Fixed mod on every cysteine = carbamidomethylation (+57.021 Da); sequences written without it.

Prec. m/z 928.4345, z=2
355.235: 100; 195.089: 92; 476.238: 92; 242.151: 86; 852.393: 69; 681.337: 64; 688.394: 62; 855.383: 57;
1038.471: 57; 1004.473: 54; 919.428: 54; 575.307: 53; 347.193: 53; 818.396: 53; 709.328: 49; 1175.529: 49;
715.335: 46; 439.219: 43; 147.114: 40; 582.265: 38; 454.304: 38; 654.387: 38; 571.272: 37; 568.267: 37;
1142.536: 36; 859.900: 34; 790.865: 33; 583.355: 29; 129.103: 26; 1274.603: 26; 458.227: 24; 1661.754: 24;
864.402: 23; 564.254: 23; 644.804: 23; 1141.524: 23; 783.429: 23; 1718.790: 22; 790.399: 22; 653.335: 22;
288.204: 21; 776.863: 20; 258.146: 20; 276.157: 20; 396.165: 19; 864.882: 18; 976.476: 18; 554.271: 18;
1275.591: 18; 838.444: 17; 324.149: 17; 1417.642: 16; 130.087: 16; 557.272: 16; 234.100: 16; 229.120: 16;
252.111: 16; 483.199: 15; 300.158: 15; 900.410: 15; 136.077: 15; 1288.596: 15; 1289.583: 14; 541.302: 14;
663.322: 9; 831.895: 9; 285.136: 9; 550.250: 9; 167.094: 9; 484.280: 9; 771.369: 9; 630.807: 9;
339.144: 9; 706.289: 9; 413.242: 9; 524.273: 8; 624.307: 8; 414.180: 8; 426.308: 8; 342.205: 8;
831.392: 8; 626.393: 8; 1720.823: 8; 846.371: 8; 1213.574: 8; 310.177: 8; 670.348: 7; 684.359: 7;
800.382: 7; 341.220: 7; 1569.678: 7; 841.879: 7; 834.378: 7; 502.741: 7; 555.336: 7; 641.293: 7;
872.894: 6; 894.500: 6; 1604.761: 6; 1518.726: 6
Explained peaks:
147.114	y1
276.157	y2
439.219	y3
568.267	y4
715.335	y5
852.393	y6
1038.471	y7
1175.529	y8
1274.603	y9
1604.761	y13
831.392	y14^2
1718.790	y15
859.900	y15^2
195.089	b2
252.111	b3
339.144	b4
396.165	b5
483.199	b6
582.265	b7
681.337	b8
818.396	b9
1004.473	b10
502.741	b10^2
1141.524	b11
571.272	b11^2
1288.596	b12
644.804	b12^2
1417.642	b13
709.328	b13^2
790.865	b14^2
855.383	b15^2
129.103	y1-H2O
130.087	y1-NH3
258.146	y2-H2O
550.250	y4-H2O
834.378	y6-H2O
234.100	b3-H2O
564.254	b7-H2O
663.322	b8-H2O
800.382	b9-H2O
846.371	b15-H2O^2
167.094	a2
554.271	a7
790.399	a9
976.476	a10
919.428	p-H2O^2
285.136	HF internal
324.149	HW internal
414.180	HFE internal
136.077	imm. Y
831.895	y14^2 13C
Rank 1: HGGSGSVVHWHFEYEK
Estimated probability: 99%
Chemical formula: C85H114N24O24
Precursor mass error: +5.7 ppm
Bond coverage: 15 of 15
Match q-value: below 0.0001
Neutral mass: 1854.854 Da
Order not fixed by the main ion series: none

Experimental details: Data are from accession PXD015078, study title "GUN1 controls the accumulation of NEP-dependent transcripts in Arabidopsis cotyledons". Material from Arabidopsis thaliana was analysed. Sample details: strain: Col-0; genotype: wild type; material: seedlings (cotyledons); treatment: lincomycin; time: 6 days after sowing; extract: soluble protein fraction. The protease here was trypsin. Instrument = Q Exactive.